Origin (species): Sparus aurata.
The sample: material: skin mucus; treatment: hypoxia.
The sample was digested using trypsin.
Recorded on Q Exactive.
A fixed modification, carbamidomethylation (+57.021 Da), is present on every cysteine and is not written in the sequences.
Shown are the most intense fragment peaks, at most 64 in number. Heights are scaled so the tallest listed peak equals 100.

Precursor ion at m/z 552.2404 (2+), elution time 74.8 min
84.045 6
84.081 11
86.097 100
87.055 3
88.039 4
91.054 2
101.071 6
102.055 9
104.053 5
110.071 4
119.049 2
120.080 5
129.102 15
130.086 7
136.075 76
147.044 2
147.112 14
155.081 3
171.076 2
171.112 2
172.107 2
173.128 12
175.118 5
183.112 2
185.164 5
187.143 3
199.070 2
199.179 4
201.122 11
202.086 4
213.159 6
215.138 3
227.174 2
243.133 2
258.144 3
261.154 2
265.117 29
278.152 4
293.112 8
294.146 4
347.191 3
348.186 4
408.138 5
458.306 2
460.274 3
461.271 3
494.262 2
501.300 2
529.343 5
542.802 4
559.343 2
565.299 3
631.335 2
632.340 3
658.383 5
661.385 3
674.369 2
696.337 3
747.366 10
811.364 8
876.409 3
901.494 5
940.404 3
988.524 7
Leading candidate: YEDMASLM[Oxidation]K - 0.99
Mods: oxidation on M8
Formula: C46H74N10O17S2
Calculated monoisotopic mass: 1102.4675 Da
Mass error: -1.1 ppm
Bond coverage: 7 of 8
Protein match: 14-3-3 domain-containing protein (ywhaz, A0A671TNW1)
Residues: 20-28
Ions assigned:
| m/z | ion |
|---|---|
| 84.045 | immonium E-H2O |
| 84.081 | immonium K-NH3 |
| 86.097 | immonium L/I |
| 88.039 | immonium D |
| 102.055 | immonium E |
| 104.053 | immonium M |
| 129.102 | y1-H2O |
| 130.086 | y1-NH3 |
| 136.075 | immonium Y |
| 147.112 | y1 |
| 265.117 | a2 |
| 293.112 | b2 |
| 294.146 | y2 |
| 408.138 | b3 |
| 494.262 | y4 |
| 501.300 | y5-CH4SO |
| 565.299 | y5 |
| 632.340 | y6-CH4SO |
| 696.337 | y6 |
| 747.366 | y7-CH4SO |
| 811.364 | y7 |
| 876.409 | y8-CH4SO |
| 940.404 | y8 |
Likely co-fragmented peptide: ISGGLDVLAEK (2+, m/z 551.31): b2 201.122, b3 258.144, y3 347.191, y4 460.274, y5 559.343, y6 674.369, y9 901.494, y10 988.524